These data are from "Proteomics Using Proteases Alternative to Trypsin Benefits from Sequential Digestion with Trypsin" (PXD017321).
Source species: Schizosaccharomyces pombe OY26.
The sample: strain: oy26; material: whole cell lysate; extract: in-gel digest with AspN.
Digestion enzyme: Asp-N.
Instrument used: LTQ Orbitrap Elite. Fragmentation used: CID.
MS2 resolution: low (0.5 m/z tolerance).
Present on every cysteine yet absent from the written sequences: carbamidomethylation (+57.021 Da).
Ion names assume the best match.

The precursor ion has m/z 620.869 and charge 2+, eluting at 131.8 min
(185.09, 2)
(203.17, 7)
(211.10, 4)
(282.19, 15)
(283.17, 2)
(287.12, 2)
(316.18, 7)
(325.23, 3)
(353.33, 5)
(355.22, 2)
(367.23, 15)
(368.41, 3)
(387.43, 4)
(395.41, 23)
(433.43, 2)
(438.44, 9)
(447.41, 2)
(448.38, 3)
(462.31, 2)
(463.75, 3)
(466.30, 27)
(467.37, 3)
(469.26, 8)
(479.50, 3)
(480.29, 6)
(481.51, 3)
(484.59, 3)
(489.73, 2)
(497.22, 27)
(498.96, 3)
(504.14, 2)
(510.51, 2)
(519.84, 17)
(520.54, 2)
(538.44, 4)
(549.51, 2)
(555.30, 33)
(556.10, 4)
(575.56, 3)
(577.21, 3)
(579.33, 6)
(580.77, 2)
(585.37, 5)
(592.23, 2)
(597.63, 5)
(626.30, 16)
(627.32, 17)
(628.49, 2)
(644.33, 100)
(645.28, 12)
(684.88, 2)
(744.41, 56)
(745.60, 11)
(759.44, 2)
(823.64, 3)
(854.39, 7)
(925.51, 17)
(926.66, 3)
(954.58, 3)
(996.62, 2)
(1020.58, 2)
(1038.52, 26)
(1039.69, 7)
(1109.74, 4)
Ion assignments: y(2) at 203.17, y(3) at 316.18, y(7) at 744.41, y(9) at 954.58, b(3) at 287.12, b(5) at 497.22, b(6) at 644.33, b(8) at 854.39, b(9) at 925.51, b(10) at 1038.52, b(11) at 1109.74, y(2)-H2O at 185.09, y(6)-H2O at 579.33, b(4)-NH3 at 367.23, b(5)-NH3 at 480.29, b(6)-H2O at 626.30, b(6)-NH3 at 627.32, b(10)-H2O at 1020.58, a(5) at 469.26, b(4)-NH3 M+1 at 368.41, b(6)-NH3 M+1 at 628.49, b(6) M+1 at 645.28, y(7) M+1 at 745.60, b(9) M+1 at 926.66, b(10) M+1 at 1039.69
Best candidate: ATNPLFPLAIAL
Match confidence: secure, 99%
Molecular formula: C60H97N13O15; Calculated monoisotopic mass: 1239.7227 Da; Bond coverage: 7 of 11; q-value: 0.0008; Protein: Pyruvate kinase (pyk1, Q10208); Position in protein: 79-90; Observed mass: 1239.723 Da; Cleavage: one end was not made by the enzyme; Residues whose order the peaks leave open: A1-N3, P4-L5, P7-L8